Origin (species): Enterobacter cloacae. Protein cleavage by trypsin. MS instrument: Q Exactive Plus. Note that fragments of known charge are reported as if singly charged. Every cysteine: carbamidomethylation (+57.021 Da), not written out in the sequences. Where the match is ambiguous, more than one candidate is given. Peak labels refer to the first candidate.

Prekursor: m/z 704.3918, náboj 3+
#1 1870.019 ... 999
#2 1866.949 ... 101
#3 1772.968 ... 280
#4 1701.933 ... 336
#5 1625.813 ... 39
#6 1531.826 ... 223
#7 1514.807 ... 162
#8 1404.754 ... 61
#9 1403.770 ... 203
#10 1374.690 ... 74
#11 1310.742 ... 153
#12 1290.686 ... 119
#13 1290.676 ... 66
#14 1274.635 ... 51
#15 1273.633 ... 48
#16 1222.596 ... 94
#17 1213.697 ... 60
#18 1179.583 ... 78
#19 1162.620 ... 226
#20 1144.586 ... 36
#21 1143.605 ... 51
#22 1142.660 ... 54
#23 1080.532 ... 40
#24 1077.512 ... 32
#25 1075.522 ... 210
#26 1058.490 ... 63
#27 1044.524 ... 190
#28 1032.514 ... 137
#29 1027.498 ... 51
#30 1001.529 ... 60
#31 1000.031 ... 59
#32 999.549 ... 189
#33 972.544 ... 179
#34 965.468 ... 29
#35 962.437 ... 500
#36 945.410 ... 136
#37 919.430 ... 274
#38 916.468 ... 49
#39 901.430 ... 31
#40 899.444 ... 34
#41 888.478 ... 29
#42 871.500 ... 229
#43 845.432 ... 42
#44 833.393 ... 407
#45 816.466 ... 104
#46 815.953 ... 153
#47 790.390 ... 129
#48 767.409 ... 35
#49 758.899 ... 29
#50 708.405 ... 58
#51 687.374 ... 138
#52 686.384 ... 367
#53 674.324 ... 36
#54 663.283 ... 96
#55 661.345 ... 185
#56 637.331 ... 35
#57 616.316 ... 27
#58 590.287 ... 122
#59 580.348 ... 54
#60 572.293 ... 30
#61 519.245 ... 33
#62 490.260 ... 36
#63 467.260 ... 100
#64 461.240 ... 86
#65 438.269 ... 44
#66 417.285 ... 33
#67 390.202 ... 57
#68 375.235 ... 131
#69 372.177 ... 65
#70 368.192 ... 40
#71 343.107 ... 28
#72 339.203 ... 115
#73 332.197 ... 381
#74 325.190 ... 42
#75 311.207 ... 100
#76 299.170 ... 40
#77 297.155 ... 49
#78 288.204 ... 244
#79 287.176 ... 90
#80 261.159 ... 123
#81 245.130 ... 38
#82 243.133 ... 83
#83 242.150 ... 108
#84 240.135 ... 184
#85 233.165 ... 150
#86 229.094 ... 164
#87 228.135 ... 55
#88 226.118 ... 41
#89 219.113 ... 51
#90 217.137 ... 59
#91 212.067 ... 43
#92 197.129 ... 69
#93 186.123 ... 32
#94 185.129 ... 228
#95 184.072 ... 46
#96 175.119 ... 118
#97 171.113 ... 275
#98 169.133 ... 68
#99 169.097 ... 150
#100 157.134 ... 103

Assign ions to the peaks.
175.119 = y1 | 375.235 = y3 | 490.260 = y4 | 686.384 = y6 | 871.500 = y8 | 1162.620 = y10 | 1290.676 = y11 | 1403.770 = y12 | 1531.826 = y13 | 815.953 = y14²⁺ | 1701.933 = y15 | 1772.968 = y16 | 1870.019 = y17 | 171.113 = b2 | 242.150 = b3 | 339.203 = b4 | 580.348 = b7 | 708.405 = b8 | 637.331 = y11-NH3²⁺ | 1514.807 = y13-NH3 | 311.207 = a4 | 226.118 = internal GAP | 240.135 = internal APA | 297.155 = internal GAPA | 299.170 = internal AVQ | 467.260 = internal PAAVQ

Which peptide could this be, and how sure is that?
IGAPAAVQIQYQGKPVDLSR
Posterior probability: 0.99
Lower-ranked matches: nothing close

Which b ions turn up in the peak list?
b2, b3, b4, b7 and b8.